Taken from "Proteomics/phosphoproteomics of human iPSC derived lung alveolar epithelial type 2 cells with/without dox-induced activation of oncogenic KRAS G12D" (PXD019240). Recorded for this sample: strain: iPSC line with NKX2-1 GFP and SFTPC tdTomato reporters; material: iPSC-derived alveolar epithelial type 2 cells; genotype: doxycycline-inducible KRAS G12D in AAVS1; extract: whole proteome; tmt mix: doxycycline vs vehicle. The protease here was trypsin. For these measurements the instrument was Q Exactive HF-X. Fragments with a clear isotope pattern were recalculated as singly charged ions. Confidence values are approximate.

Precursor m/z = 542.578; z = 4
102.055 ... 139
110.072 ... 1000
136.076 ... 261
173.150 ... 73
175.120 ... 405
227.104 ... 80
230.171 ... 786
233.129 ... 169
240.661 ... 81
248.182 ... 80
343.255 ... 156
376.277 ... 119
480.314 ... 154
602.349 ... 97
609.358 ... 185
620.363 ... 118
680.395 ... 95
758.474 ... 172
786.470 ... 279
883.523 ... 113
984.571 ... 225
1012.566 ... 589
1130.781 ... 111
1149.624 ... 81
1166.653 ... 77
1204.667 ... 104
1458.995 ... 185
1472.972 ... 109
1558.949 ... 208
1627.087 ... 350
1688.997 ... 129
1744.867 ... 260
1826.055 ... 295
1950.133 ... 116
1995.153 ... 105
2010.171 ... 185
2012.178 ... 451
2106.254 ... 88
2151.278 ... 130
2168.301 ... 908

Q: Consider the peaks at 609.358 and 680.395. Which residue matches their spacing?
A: The step is 71.037; alanine (A) has residue mass 71.037 and matches it.

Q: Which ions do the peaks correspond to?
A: 102.06 (Imm-E), 110.07 (Imm-H), 175.12 (y(1)), 230.17 (tag ion), 240.66 (b(2) 2+), 343.26 (b(1)), 480.31 (b(2)), 609.36 (b(3)), 680.40 (b(4)), 1130.78 (y(5)), 1558.95 (y(9))

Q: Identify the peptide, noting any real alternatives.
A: [+229.1629]-LHEANNELQK[+229.1629]K[+229.1629]R
Conf.: almost certain

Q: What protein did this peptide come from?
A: Protein Hook homolog 3 (HOOK3, Q86VS8), residues 555 to 566.

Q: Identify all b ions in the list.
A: b1, b2, b3 and b4.